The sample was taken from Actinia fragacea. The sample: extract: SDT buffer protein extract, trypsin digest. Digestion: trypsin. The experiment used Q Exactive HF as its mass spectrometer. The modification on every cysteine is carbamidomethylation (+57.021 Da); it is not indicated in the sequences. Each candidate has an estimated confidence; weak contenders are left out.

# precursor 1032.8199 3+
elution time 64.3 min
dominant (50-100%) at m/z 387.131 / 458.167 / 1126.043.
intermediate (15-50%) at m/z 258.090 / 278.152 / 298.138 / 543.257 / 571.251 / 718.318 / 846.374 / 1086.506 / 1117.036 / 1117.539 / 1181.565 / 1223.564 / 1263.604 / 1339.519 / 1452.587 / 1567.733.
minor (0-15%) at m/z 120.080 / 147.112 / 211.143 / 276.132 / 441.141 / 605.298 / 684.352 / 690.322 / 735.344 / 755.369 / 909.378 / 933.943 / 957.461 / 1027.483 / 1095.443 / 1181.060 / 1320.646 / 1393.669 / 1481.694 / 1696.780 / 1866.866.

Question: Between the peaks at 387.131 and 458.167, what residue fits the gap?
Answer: The two peaks differ by 71.036; this matches alanine (A), residue mass 71.037.

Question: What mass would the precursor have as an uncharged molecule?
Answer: It comes to 3095.438 Da, via (m/z − 1.00728) × 3.

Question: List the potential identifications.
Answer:
1. CPEALFQPSSLGLESSGIHETTYNSIMK, fairly high

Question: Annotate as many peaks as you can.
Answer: 147.112 (y1+) | 278.152 (y2+) | 755.369 (y6+) | 957.461 (y8+) | 1086.506 (y9+) | 1223.564 (y10+) | 1393.669 (y12+) | 1567.733 (y14+) | 1696.780 (y15+) | 1866.866 (y17+) | 933.943 (y17++) | 1126.043 (y21++) | 1263.604 (y23++) | 258.090 (b2+) | 387.131 (b3+) | 458.167 (b4+) | 571.251 (b5+) | 718.318 (b6+) | 846.374 (b7+) | 1117.036 (y21-H2O++) | 1181.060 (y22-H2O++) | 1181.565 (y22-NH3++) | 543.257 (a5+) | 690.322 (a6+) | 276.132 (int FQ) | 298.138 (int PEA) | 120.080 (F immonium) | 1117.539 (y21-H2O++ M+1)

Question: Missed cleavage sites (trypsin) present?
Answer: None.

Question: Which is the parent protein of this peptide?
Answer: Actin, cytoplasmic 1-like (LOC116295044, A0A6P8I139, Actinia tenebrosa), residues 258 to 285.

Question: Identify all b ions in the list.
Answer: b2, b3, b4, b5, b6 and b7.